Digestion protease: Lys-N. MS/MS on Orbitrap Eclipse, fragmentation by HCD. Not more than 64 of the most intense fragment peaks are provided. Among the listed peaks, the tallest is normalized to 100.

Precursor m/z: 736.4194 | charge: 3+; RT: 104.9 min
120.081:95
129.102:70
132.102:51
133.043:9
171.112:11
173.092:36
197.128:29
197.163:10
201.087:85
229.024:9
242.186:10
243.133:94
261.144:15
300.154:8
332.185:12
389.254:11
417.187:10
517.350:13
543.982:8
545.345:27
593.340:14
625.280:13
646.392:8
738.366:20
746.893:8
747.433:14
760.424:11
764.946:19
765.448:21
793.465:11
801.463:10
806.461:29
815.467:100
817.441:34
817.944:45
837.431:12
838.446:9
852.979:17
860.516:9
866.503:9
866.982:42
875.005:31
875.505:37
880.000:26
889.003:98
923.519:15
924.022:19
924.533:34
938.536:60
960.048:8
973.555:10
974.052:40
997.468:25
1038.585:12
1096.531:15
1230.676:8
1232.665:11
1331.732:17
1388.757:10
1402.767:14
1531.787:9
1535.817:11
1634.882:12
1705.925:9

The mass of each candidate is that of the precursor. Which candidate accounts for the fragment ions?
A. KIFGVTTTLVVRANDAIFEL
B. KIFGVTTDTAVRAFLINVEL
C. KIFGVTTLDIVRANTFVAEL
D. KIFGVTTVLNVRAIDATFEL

Option: C; peptide: KIFGVTTLDIVRANTFVAEL. The b and y ions that match come to 9 for A, 10 for B, 15 for C and 9 for D.

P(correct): 0.99
Fragment assignments:
120.081 → imm(F)
132.102 → y1
171.112 → int. VA
173.092 → int. AE-CO
201.087 → int. AE
242.186 → b2
243.133 → y2-H2O
261.144 → y2
300.154 → int. VAE
332.185 → y3
389.254 → b3
517.350 → a5
545.345 → b5
646.392 → b6
747.433 → b7
764.946 → b14^2
765.448 → b14^2 M+1
806.461 → b15-H2O^2
815.467 → b15^2
860.516 → b8
880.000 → b16-H2O^2
889.003 → b16^2
938.536 → b17^2
974.052 → b18^2
1038.585 → b19^2